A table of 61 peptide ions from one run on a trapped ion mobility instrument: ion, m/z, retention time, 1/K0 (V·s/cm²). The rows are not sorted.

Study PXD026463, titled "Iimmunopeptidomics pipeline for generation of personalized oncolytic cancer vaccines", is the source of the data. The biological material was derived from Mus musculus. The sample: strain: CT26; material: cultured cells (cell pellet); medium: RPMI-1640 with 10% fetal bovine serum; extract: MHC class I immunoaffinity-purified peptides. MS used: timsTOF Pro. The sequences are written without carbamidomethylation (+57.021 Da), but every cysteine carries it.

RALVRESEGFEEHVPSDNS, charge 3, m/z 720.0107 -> 1/K0 0.914, RT 13.6 min
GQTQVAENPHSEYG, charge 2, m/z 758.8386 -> 1/K0 1.028, RT 10.5 min
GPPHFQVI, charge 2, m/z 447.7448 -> 1/K0 0.812, RT 20.9 min
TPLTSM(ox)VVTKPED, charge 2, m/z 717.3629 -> 1/K0 1.016, RT 15.2 min
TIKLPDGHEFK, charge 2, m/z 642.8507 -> 1/K0 0.982, RT 14.6 min
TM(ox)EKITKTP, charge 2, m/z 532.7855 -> 1/K0 0.865, RT 2.7 min
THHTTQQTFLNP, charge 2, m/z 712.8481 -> 1/K0 1.004, RT 12.1 min
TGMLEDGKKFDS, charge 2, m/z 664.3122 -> 1/K0 1.000, RT 12.8 min
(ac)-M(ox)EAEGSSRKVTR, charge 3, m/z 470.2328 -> 1/K0 0.817, RT 3.3 min
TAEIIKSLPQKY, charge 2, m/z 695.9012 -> 1/K0 1.045, RT 16.4 min
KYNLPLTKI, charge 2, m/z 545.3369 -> 1/K0 0.896, RT 19.5 min
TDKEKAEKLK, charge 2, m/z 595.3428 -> 1/K0 0.953, RT 10.3 min
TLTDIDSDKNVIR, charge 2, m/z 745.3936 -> 1/K0 1.091, RT 15.7 min
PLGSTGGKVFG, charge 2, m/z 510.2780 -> 1/K0 0.858, RT 17.0 min
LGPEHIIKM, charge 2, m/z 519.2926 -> 1/K0 0.856, RT 16.0 min
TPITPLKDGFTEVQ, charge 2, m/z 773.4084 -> 1/K0 1.085, RT 21.0 min
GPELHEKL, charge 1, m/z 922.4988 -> 1/K0 0.949, RT 12.9 min
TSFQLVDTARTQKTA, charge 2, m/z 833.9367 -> 1/K0 1.152, RT 14.9 min
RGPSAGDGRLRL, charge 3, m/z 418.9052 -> 1/K0 0.809, RT 10.2 min
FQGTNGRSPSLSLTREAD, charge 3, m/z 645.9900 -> 1/K0 0.872, RT 14.8 min
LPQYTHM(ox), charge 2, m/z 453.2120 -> 1/K0 0.820, RT 15.2 min
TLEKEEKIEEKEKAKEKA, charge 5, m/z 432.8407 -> 1/K0 0.791, RT 3.6 min
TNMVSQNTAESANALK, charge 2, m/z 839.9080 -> 1/K0 1.099, RT 14.0 min
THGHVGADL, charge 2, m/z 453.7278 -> 1/K0 0.806, RT 1.9 min
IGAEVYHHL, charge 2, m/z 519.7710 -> 1/K0 0.919, RT 13.0 min
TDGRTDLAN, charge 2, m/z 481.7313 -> 1/K0 0.819, RT 1.6 min
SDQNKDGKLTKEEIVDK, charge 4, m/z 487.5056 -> 1/K0 0.816, RT 9.5 min
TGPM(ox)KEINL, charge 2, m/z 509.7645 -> 1/K0 0.855, RT 13.7 min
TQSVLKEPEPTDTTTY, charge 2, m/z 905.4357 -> 1/K0 1.134, RT 17.1 min
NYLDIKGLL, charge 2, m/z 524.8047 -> 1/K0 0.888, RT 26.1 min
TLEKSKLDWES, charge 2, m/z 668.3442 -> 1/K0 1.003, RT 13.9 min
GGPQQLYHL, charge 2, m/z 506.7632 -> 1/K0 0.849, RT 17.0 min
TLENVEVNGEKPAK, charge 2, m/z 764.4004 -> 1/K0 1.115, RT 11.4 min
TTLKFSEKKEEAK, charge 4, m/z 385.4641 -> 1/K0 0.749, RT 3.5 min
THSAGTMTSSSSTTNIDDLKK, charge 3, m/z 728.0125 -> 1/K0 0.999, RT 11.3 min
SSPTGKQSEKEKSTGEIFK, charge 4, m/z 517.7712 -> 1/K0 0.882, RT 3.7 min
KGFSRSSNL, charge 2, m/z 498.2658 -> 1/K0 0.852, RT 3.5 min
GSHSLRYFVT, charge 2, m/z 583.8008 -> 1/K0 0.925, RT 14.4 min
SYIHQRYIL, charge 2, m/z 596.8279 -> 1/K0 0.976, RT 16.3 min
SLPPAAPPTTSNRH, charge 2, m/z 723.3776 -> 1/K0 1.018, RT 10.8 min
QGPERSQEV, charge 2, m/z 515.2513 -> 1/K0 0.826, RT 3.3 min
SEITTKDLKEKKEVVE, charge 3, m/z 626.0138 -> 1/K0 0.913, RT 11.0 min
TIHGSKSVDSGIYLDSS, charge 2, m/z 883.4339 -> 1/K0 1.128, RT 14.8 min
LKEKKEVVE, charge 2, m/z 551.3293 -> 1/K0 0.932, RT 11.0 min
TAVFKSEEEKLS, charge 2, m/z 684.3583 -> 1/K0 1.015, RT 12.9 min
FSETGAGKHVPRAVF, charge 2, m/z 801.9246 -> 1/K0 1.125, RT 13.6 min
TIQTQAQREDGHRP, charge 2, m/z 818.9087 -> 1/K0 1.127, RT 3.6 min
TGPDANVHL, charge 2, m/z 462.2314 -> 1/K0 0.817, RT 14.2 min
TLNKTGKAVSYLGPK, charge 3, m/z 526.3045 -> 1/K0 0.877, RT 10.6 min
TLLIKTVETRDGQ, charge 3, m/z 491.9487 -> 1/K0 0.808, RT 15.0 min
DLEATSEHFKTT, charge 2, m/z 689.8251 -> 1/K0 1.011, RT 13.9 min
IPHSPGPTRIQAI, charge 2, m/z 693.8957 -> 1/K0 1.006, RT 14.5 min
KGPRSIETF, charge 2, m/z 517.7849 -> 1/K0 0.876, RT 11.1 min
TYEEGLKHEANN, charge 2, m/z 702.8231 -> 1/K0 1.024, RT 9.5 min
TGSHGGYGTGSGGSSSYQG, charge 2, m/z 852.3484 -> 1/K0 1.066, RT 9.5 min
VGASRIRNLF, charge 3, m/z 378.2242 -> 1/K0 0.697, RT 17.4 min
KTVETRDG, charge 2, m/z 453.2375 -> 1/K0 0.815, RT 14.8 min
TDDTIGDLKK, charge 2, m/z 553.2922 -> 1/K0 0.918, RT 10.7 min
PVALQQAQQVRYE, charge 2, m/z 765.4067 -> 1/K0 1.034, RT 15.8 min
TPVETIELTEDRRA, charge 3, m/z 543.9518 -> 1/K0 0.892, RT 15.8 min
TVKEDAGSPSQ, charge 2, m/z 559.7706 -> 1/K0 0.864, RT 2.1 min